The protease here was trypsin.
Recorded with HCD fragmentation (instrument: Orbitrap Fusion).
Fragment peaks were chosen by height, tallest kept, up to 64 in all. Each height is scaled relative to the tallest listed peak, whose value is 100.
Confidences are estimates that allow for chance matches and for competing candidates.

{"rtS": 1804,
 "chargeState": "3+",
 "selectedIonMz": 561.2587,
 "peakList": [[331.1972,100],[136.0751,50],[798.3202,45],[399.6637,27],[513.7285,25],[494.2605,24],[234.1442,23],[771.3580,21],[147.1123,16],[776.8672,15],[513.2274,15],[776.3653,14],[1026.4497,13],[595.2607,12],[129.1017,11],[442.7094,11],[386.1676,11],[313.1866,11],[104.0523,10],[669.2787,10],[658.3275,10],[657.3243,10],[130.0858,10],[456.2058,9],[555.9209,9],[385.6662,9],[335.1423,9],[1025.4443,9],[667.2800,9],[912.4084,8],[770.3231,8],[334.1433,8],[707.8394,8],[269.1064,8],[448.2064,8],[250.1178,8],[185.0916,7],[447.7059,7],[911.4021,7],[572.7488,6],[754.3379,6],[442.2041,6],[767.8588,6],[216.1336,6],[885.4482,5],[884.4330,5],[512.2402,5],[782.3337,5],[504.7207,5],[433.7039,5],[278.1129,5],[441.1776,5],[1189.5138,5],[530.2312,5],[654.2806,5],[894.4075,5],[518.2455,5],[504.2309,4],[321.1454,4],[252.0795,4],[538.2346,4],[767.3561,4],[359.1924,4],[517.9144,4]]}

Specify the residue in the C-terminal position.
The residue is lysine (K).

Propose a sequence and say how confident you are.
1. MHRDEEINYYPSK (firm)

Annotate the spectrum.
104.0523 = imm(M), 129.1017 = y1-H2O, 130.0858 = y1-NH3, 136.0751 = imm(Y), 147.1123 = y1, 185.0916 = PS internal, 216.1336 = y2-H2O, 234.1442 = y2, 250.1178 = NY-CO internal, 269.1064 = b2, 278.1129 = NY internal, 313.1866 = y3-H2O, 331.1972 = y3, 335.1423 = b5++, 399.6637 = b6++, 441.1776 = NYY internal, 456.2058 = b7++, 494.2605 = y4, 513.2274 = b8++, 538.2346 = HRDE internal, 657.3243 = y5, 667.2800 = b10-H2O++, 669.2787 = b5, 754.3379 = y6-NH3, 767.3561 = y12-NH3++, 767.8588 = y12-NH3++ M+1, 770.3231 = a6, 798.3202 = b6, 911.4021 = b7, 1025.4443 = b8

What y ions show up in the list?
y1, y2, y3, y4 and y5.

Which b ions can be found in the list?
b2, b5, b6, b7 and b8.

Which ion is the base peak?
Identity of m/z 331.1972: y3 - the last 3 residues (PSK), charge 1+.